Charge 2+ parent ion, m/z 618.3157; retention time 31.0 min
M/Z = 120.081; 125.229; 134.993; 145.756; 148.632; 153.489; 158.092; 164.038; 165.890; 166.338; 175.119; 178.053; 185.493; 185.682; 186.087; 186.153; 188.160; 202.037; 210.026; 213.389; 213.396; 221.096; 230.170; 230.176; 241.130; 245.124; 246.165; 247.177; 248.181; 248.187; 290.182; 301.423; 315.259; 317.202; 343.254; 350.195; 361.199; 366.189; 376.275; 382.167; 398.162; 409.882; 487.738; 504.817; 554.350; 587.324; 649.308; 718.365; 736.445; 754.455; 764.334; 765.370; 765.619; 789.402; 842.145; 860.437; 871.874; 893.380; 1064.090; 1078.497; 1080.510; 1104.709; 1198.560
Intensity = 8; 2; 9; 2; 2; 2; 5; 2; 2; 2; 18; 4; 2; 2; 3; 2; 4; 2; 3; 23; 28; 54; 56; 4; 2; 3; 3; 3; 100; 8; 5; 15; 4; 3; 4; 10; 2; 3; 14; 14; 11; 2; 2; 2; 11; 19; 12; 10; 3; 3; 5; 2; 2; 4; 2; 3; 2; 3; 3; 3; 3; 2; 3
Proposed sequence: (+229.16)-LEDMAANSR (0.99)
Calculated mass: 1234.6179 Da
Error: -0.8 ppm
Share of listed intensity explained: 27%
Bonds covered: 7 of 8
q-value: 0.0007
Protein's organism: Mus musculus
Order not fixed by the main ion series: N7-S8
Interpreted peaks: 158.092 is y1-NH3, 175.119 is y1, 230.170 is cleaved tag, 245.124 is y2-NH3, 315.259 is a1, 343.254 is b1, 587.324 is b3, 649.308 is y6, 718.365 is b4, 764.334 is y7, 789.402 is b5, 860.437 is b6, 893.380 is y8

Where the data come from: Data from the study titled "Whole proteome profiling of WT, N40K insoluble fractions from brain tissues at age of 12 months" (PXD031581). Biological source: Mus musculus. Recorded for this sample: run type: fraction series; material: hippocampus; time: 12 months of age; extract: RIPA-insoluble fraction (8 M urea, 2% SDS); tmt mix: wild type and N40K transgenic; fraction: 34. Digested with trypsin. Spectra from Q Exactive HF, fragmentation method HCD.